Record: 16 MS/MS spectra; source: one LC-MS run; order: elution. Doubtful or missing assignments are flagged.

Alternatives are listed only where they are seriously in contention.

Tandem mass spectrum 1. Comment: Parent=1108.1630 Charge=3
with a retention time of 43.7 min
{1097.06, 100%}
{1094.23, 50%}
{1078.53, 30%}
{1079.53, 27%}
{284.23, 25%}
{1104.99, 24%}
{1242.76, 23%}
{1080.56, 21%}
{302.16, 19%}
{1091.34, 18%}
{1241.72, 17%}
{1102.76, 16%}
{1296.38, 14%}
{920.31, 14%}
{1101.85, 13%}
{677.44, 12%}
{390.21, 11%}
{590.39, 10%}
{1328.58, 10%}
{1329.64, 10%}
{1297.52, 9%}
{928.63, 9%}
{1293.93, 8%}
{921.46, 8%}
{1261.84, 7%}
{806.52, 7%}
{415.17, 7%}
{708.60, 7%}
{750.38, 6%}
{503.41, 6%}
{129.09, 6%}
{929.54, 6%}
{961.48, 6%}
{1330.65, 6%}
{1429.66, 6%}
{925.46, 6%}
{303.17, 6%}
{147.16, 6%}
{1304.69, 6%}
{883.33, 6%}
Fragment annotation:
mz,ion
147.16,y1 +K
390.21,y3 +NE
503.41,y4 +L
590.39,y5 +S
677.44,y6 +S
806.52,y7 +E
920.31,y8 +N
1078.53,y10 +GT
1241.72,y11 +Y
1429.66,y13 +TS
302.16,b3 +TSL
415.17,b4 +L
883.33,b8
708.60,b13++
129.09,y1-H2O
284.23,b3-H2O
1328.58,y12 or b12
1101.85,prec-H2O+++
921.46,y8 13C
Best match: TSLLPKDQECVNSCASSETSYGTNESSLNEK at M+1 [0.95]
Mods: none
Taxon: Homo sapiens

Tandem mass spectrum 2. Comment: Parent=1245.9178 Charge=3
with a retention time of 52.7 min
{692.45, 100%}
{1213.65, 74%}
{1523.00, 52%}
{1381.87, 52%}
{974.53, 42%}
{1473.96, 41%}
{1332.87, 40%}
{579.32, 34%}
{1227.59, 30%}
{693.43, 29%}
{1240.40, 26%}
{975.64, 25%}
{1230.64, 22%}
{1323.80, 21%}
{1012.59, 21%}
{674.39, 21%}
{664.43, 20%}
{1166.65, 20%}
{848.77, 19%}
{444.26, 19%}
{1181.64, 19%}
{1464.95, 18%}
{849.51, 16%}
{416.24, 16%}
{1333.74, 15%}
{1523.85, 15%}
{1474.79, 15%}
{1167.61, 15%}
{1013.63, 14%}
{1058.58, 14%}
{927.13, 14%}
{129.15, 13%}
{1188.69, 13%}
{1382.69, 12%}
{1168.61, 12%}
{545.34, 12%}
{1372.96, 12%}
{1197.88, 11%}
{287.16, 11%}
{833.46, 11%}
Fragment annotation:
mz,ion
444.26,y4
545.34,y5 +T
674.39,y6 +E
1012.59,y10
1227.59,y23++
1381.87,y26++ +PPL
1523.00,y29++ +PGQ
287.16,b3 +TGK
416.24,b4 +E
579.32,b5 +Y
692.45,b6 +I
974.53,b9 +PGQ
1197.88,b22++
129.15,y1-H2O
927.13,y18-H3PO4++
1188.69,b22-H2O++
664.43,a6
1332.87,y26-H3PO4++ or y25++
1473.96,y29-H3PO4++ or y28++
1213.65,prec-H3PO4+++
693.43,b6 13C
975.64,b9 13C
1013.63,y10 13C
Best match: TGKEYIPGQPPLSQSSDSS[+79.9663]PTRNSEPAGLETPEAK [0.65]; TGKEYIPGQPPLSQSSDS[+79.9663]SPTRNSEPAGLETPEAK [0.20]; other [0.15]
Taxon: Homo sapiens

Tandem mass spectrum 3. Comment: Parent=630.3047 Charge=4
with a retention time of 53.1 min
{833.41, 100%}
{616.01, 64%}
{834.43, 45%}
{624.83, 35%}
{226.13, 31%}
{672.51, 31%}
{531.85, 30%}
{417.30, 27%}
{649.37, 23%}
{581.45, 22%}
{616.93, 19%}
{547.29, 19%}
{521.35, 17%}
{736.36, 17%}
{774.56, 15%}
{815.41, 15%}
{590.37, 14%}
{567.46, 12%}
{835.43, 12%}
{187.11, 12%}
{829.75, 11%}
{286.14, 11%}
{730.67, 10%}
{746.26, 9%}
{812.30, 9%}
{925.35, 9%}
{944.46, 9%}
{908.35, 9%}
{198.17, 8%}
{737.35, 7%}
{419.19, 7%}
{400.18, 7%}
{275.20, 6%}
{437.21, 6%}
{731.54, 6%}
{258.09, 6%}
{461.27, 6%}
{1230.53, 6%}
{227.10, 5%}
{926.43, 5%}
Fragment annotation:
mz,ion
275.20,y2 +QK
461.27,y4 +GE
649.37,y6 +ST
736.36,y7 +S
833.41,y8 +P
417.30,y8++
286.14,b2 +RE
400.18,b3 +N
547.29,b4 +F
812.30,b6 +C[+47.9847]N
925.35,b7 +I
531.85,b8++ +H
581.45,b9++ +V
624.83,b10++ +S
730.67,b12++ +LV
815.41,y8-H2O
944.46,y9-NH3
908.35,b7-NH3
1230.53,b10-H2O
672.51,b11-H2O++
737.35,y7 13C
834.43,y8 13C
Best match: RENFC[+47.9847]NIHVSLVPQPSSTGEQK [0.85]; other [0.15]
Mods: trioxidation on C5
Taxon: Homo sapiens

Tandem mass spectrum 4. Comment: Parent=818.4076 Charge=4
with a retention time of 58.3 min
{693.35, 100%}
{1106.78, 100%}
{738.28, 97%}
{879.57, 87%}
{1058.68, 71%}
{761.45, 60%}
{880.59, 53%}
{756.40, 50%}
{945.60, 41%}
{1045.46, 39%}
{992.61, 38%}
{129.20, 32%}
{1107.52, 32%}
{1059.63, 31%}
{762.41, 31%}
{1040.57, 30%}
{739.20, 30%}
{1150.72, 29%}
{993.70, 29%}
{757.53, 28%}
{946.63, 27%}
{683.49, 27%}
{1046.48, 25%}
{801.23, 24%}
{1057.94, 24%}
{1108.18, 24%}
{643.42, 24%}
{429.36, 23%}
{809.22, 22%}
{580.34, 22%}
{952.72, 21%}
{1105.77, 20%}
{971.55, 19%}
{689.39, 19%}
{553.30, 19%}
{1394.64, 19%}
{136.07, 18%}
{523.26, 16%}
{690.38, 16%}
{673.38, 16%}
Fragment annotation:
mz,ion
673.38,y5
1045.46,y9
523.26,y9++
580.34,y10++ +N
945.60,y16++
1057.94,y18++ +PQ
1106.78,y19++ +P
738.28,y19+++
761.45,b8
971.55,b10 +PL
1058.68,b11 +S
129.20,y1-H2O
1040.57,b11-H2O
136.07,Y immonium
762.41,b8 13C
1046.48,y9 13C
1059.63,b11 13C
Best match: AHPPVTSAPLSPPQPNDLYKNPTSSSEFYK at M+1 [0.85]; other [0.15]
Mods: none
Taxon: Homo sapiens

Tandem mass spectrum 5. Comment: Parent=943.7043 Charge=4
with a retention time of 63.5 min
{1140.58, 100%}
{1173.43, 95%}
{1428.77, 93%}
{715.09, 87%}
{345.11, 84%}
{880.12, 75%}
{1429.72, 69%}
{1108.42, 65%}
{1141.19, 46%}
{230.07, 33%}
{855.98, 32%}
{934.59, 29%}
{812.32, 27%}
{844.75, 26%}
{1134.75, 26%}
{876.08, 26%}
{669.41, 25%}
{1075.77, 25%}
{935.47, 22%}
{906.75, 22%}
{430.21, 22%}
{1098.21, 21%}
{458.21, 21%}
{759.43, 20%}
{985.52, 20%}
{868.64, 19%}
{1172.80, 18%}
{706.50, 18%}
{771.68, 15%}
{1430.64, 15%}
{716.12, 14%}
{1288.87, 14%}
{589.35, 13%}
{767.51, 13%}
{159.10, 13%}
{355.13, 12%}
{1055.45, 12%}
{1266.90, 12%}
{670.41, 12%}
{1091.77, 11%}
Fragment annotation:
mz,ion
355.13,y3 +AHK
669.41,y7
458.21,y9++ +NM
985.52,y10 +A
767.51,y15++
844.75,y17++ +GP
1108.42,y30+++
715.09,b19+++
1428.77,y14-H2O
934.59,y19-H2O++
1288.87,b24-H3PO4++
1075.77,y30-H3PO4+++ or y29+++
670.41,y7 13C
Best match: AAIPPPVYEEQDRPRS[+79.9663]PTGPSNSFLANMGGTVAHK [0.45]; AAIPPPVYEEQDRPRSPTGPSNS[+79.9663]FLANMGGTVAHK [0.15]; AAIPPPVYEEQDRPRSPTGPS[+79.9663]NSFLANMGGTVAHK [0.10]; AAIPPPVYEEQDRPRSPT[+79.9663]GPSNSFLANMGGTVAHK [0.05]; other [0.25]

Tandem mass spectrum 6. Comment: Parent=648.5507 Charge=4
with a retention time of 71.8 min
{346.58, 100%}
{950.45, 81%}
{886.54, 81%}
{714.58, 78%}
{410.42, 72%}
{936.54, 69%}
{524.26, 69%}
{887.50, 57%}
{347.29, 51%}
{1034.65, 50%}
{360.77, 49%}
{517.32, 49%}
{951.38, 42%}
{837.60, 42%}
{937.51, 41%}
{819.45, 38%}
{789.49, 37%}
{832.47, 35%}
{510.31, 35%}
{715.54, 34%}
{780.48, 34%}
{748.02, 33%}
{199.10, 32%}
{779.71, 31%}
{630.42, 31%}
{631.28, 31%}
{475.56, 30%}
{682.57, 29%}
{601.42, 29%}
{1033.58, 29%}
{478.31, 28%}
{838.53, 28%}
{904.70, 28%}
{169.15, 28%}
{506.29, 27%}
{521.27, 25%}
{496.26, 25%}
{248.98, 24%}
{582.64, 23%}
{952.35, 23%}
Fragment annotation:
mz,ion
521.27,y5
950.45,y9
601.42,y11++ +HN
714.58,y13++ +PE
779.71,y14++ +M
837.60,y15++ +D
936.54,y17++ +VV
1034.65,y19++ +PV
199.10,b2 +PT
524.26,b5 +TSH
360.77,b7++ +PV
819.45,b8 +V
410.42,b8++
1033.58,b10 +VD
517.32,b10++
582.64,b11++ +M
510.31,b14+++ +PEH
506.29,b5-H2O
496.26,a5
951.38,y9 13C
Best match: PTTSHPVVVDMPEHNPGQM[+15.9949]GGTMR [0.90]; PTTSHPVVVDMPEHNPGQMGGTM[+15.9949]R [0.05]
Mods: oxidation on M19
Taxon: Homo sapiens

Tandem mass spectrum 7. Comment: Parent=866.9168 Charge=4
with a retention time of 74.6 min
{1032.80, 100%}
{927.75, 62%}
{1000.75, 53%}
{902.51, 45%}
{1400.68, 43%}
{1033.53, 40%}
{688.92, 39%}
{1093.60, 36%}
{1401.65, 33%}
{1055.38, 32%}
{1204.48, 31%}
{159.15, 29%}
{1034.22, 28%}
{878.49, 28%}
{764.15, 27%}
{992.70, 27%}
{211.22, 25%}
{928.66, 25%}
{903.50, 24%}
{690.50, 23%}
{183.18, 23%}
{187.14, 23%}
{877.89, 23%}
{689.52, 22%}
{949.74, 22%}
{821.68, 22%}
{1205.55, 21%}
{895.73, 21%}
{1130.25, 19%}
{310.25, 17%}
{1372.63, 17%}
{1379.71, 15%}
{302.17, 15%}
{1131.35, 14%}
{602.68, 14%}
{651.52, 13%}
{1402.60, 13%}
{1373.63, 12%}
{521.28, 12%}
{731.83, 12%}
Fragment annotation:
mz,ion
521.28,y5
902.51,y9
1379.71,y13
690.50,y13++
764.15,y14++ +M[+15.9949]
821.68,y15++ +D
877.89,y16++ +I
927.75,y17++ +V
1032.80,y19++ +PL
688.92,y19+++
1093.60,y30+++
187.14,b2 +DA
302.17,b3 +D
310.25,b6++ +STE
1204.48,b11
602.68,b11++
651.52,b12++ +P
1400.68,b13 +V
1000.75,b28+++
1034.22,b19-H2O++
159.15,a2
1372.63,a13
903.50,y9 13C
1205.55,b11 13C
1401.65,b13 13C
Best match: DADSTEFRPNAPVPLVIDM[+15.9949]PEHNPGNLGGTMR at M+1 [0.90]
Mods: oxidation on M19
Taxon: Homo sapiens

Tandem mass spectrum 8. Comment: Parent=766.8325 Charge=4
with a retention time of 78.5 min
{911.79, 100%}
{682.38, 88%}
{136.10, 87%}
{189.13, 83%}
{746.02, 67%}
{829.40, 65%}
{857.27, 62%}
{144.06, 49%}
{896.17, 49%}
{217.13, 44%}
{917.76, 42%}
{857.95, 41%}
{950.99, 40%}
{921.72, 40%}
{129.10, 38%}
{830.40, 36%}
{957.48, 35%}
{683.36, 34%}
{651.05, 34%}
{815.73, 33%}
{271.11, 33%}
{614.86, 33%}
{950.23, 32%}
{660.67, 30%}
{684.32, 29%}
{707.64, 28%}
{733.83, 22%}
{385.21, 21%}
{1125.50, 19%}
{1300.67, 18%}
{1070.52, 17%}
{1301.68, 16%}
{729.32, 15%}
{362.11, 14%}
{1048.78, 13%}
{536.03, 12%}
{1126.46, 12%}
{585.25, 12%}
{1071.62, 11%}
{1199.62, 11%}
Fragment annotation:
mz,ion
271.11,y2 +HD
385.21,y3 +N
585.25,y5 +SI
682.38,y6 +P
829.40,y7 +F
957.48,y8 +K
1070.52,y9 +L
536.03,y9++
1199.62,y10 +E
1300.67,y11 +T
651.05,y11++
707.64,y12++ +I
815.73,y14++ +SE
921.72,y16++ +PD
614.86,y16+++
1048.78,y18++ +SS[+79.9663]
950.23,y25+++
217.13,b2 +DT
660.67,b12++
746.02,b20+++
362.11,b3-H2O
1125.50,b11-H3PO4
189.13,a2
136.10,Y immonium
683.36,y6 13C
830.40,y7 13C
1071.62,y9 13C
1126.46,b11-H3PO4 13C
1301.68,y11 13C
Best match: DTYSDRSGSSS[+79.9663]PDSEITELKFPSINHD [0.30]; DTYSDRS[+79.9663]GSSSPDSEITELKFPSINHD [0.20]; DTYS[+79.9663]DRSGSSSPDSEITELKFPSINHD [0.15]; DTYSDRSGS[+79.9663]SSPDSEITELKFPSINHD [0.15]; other [0.20]

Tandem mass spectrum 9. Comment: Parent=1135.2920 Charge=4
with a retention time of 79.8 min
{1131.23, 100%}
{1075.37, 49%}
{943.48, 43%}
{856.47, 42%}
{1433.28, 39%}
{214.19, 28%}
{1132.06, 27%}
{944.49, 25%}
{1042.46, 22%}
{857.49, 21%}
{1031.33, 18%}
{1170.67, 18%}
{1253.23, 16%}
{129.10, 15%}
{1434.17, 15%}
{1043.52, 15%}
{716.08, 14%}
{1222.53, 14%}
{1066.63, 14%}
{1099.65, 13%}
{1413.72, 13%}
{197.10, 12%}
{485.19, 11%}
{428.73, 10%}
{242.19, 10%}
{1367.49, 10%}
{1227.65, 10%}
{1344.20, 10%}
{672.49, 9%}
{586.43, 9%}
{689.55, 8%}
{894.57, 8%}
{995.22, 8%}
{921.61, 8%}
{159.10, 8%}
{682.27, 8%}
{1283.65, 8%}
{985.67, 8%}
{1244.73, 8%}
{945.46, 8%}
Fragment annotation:
mz,ion
856.47,y8
428.73,y8++
943.48,y9 +S
1042.46,y10 +V
1170.67,y11 +K
1283.65,y12 +I
1066.63,y18++
1253.23,y21++ +EED
1367.49,y35+++
242.19,b2 +QL
1413.72,b24++
214.19,a2
159.10,W immonium
857.49,y8 13C
944.49,y9 13C
1043.52,y10 13C
Best match: QLPVAHRPSVFQSPDEDEEEDYEQWLEIKVSPPEGAETR at M+1 [0.90]
Mods: none
Taxon: Homo sapiens

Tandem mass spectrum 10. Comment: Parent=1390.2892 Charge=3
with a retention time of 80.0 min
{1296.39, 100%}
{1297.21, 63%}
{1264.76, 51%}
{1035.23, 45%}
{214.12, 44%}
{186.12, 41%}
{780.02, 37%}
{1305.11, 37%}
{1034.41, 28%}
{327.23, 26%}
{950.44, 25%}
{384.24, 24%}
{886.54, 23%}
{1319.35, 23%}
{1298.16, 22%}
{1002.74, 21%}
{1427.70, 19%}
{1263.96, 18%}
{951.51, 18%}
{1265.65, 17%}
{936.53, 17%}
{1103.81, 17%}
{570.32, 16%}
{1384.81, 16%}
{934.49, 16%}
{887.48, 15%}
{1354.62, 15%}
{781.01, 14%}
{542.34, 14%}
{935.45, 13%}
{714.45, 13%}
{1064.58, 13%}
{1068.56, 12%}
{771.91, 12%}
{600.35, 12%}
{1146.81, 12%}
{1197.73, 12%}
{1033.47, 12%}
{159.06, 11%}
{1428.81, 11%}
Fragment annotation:
mz,ion
950.44,y9
1035.23,y19++
1103.81,y20++ +H
1197.73,y22++ +TS
1296.39,y24++ +PT
1427.70,y26++ +FD
1319.35,y36+++
214.12,b2 +NV
327.23,b3 +L
384.24,b4 +G
570.32,b5 +W
1305.11,b24++
1068.56,b10-NH3
186.12,a2
542.34,a5
159.06,W immonium
951.51,y9 13C
Best match: NVLGWQDANSTEFDPTTSHPVVVDMPEHN[+0.9840]PGQM[+15.9949]GGTMR [0.55]; NVLGWQDANSTEFDPTTSHPVVVDMPEHN[+0.9840]PGQMGGTM[+15.9949]R [0.25]; other [0.20]

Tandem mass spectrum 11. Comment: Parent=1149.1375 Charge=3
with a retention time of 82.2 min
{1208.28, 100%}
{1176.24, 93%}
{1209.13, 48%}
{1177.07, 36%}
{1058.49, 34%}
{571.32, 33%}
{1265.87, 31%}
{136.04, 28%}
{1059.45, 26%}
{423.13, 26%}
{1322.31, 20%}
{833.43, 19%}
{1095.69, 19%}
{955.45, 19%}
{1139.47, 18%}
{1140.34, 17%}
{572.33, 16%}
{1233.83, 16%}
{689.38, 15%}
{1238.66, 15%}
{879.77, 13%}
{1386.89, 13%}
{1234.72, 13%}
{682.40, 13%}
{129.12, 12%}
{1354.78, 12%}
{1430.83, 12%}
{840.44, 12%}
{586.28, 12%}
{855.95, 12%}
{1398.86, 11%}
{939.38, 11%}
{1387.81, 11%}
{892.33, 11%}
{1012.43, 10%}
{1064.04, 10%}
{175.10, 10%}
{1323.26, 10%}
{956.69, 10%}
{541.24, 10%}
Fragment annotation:
mz,ion
175.10,y1 +R
955.45,y7
855.95,y13++
1208.28,y19++
1265.87,y20++ +D
1322.31,y21++ +L
1386.89,y22++ +E
423.13,b4
586.28,b5 +Y
1012.43,b9-H2O or y16-H2O++
136.04,Y immonium
Best match: SGYDYSELDPEM[+15.9949]EMAYEGQYDAYRDQFR at M+1 [0.70]; SGYDYSELDPEMEM[+15.9949]AYEGQYDAYRDQFR at M+1 [0.20]
Taxon: Homo sapiens

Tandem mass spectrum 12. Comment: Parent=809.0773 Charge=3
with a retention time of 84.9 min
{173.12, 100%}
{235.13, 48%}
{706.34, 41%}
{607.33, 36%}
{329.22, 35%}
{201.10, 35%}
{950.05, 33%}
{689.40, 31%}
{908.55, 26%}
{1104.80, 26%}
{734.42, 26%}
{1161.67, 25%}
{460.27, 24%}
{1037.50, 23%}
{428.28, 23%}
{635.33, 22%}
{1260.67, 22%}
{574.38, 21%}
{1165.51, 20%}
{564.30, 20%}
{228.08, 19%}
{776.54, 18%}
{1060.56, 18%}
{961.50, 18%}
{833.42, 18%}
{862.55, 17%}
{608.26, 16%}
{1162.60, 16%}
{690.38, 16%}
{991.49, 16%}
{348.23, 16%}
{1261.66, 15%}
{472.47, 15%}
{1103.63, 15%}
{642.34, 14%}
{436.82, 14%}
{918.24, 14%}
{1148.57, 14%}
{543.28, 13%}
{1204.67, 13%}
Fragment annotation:
mz,ion
460.27,y4
690.38,y6 +VM
908.55,y7 +W[+31.9898]
1037.50,y8 +E
1165.51,y9 +Q
776.54,y13++
950.05,y16++ +PHI
201.10,b2 +TV
329.22,b3 +Q
428.28,b4 +V
1161.67,b11
1260.67,b12 +V
918.24,b16++
1104.80,b19++ +MNQ
1148.57,y9-NH3
607.33,b6-NH3
173.12,a2
574.38,y5-NH3 or y9-H2O++
608.26,b6-NH3 13C
1261.66,b12 13C
Best match: TVQVVPHITDAVQEW[+31.9898]VMNQAK [0.85]; other [0.15]
Mods: dioxidation on W15
Taxon: Homo sapiens

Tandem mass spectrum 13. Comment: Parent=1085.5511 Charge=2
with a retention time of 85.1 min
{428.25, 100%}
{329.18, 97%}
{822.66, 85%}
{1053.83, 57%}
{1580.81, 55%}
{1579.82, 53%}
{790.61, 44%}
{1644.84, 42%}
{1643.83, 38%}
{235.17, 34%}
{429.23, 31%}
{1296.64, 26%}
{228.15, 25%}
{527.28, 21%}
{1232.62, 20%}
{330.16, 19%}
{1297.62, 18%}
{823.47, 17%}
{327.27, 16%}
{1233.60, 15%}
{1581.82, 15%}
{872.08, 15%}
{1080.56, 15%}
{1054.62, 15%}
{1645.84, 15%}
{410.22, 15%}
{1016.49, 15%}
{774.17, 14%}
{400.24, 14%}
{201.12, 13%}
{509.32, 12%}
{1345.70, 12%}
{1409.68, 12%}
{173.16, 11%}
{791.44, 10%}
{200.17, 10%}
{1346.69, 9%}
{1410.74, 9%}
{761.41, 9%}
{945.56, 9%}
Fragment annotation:
mz,ion
1080.56,y8
1296.64,y10 +TD
1409.68,y11 +I
774.17,y12++ +H
1643.83,y13 +P
822.66,y13++
872.08,y14++ +V
201.12,b2 +TV
329.18,b3 +Q
428.25,b4 +V
527.28,b5 +V
761.41,b7 +PH
410.22,b4-H2O
509.32,b5-H2O
173.16,a2
400.24,a4
429.23,b4 13C
1297.62,y10 13C
1410.74,y11 13C
1644.84,y13 13C
Best match: TVQVVPHITDAIQEW[+31.9898]VM[+15.9949]R [0.35]; other [0.65]

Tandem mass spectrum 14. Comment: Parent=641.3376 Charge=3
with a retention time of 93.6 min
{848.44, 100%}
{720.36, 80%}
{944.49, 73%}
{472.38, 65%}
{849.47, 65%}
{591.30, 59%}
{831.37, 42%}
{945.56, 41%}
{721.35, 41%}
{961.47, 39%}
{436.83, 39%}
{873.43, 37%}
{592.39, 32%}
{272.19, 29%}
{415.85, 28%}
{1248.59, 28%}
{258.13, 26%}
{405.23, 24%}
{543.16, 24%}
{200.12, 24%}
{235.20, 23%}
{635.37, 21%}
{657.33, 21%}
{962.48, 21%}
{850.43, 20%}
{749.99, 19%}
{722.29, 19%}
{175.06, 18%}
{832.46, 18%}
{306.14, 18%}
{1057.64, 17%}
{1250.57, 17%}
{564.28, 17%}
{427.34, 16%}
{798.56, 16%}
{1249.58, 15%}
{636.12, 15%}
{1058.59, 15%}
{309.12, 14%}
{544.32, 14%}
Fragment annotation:
mz,ion
175.06,y1 +R
306.14,y2 +M
405.23,y3 +V
591.30,y4 +W
720.36,y5 +E
848.44,y6 +Q
1248.59,y10
749.99,y12++ +HI
798.56,y13++ +P
831.37,y6-NH3
944.49,y7-NH3
309.12,b3-H2O
436.83,b8-H2O++
472.38,b9-H2O++
200.12,a2
657.33,b6-NH3 or b12-H2O++
961.47,y7 or b9
635.37,prec-H2O+++
721.35,y5 13C
832.46,y6-NH3 13C
849.47,y6 13C
945.56,y7-NH3 13C
1249.58,y10 13C
Best match: QVVPHITDAIQEWVMR [0.99]
Mods: none
Taxon: Homo sapiens

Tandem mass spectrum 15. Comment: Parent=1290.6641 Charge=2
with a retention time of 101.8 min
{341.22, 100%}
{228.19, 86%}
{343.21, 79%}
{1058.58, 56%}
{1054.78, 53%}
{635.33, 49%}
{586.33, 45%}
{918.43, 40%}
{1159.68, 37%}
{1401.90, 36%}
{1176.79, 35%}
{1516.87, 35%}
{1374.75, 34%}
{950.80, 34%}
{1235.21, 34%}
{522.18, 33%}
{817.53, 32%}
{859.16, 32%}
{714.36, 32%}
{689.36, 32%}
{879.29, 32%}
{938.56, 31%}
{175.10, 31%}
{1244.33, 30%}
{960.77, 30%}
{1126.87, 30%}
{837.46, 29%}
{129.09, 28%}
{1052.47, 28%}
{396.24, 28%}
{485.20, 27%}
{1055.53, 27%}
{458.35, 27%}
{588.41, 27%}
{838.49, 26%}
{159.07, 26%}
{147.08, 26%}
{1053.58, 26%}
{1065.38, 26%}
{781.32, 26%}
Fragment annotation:
mz,ion
147.08,y1 +K
343.21,y3 +PV
458.35,y4 +D
817.53,y7 +ETE
918.43,y8 +T
1159.68,y10 +KI
1401.90,y12 +LE
1516.87,y13 +D
859.16,y15++ +SI
1054.78,y18++ +YID
1176.79,y20++ +LM
228.19,b2 +LN
341.22,b3 +L
635.33,b5 +MY
129.09,y1-H2O
Best match: LNLMYIDSIDLEKITETEDPVK at M+1 [0.99]
Mods: none
Taxon: Homo sapiens

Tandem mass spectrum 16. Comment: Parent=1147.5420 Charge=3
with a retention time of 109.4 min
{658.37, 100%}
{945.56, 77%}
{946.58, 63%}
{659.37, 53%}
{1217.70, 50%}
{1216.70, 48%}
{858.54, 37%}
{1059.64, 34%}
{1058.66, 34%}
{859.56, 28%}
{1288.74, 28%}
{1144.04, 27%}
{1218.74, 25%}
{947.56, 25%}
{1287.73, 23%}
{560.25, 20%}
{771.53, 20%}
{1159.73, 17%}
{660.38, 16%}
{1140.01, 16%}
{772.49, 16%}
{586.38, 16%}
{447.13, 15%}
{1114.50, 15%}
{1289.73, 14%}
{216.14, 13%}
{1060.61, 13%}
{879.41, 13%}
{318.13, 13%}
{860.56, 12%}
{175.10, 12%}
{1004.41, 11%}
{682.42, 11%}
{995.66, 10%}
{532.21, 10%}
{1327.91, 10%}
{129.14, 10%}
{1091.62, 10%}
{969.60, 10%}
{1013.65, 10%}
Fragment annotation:
mz,ion
175.10,y1 +R
658.37,y6
771.53,y7 +I
858.54,y8 +S
945.56,y9 +S
1058.66,y10 +L
1159.73,y11 +T
1216.70,y12 +G
1287.73,y13 +A
318.13,b3 +SDD
447.13,b4 +E
560.25,b5 +L
969.60,b17++
532.21,a5
1004.41,b18-NH3++ or b18-H2O++
659.37,y6 13C
Best match: SDDELLDDFFHDQSTATSQAGTLSSIPTALTR at M+1 [0.85]; other [0.15]
Mods: none
Taxon: Homo sapiens

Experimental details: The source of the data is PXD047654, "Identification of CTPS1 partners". Organism(s): Homo sapiens. Recorded for this sample: strain: HEK293T; material: cells; extract: GFP-Trap immunoprecipitate, on-bead tryptic digest. Proteins were digested with trypsin. Mass spectrometer: Orbitrap Fusion. Fragmentation method: HCD. Fragment masses are of low resolution, good to about 0.5 m/z.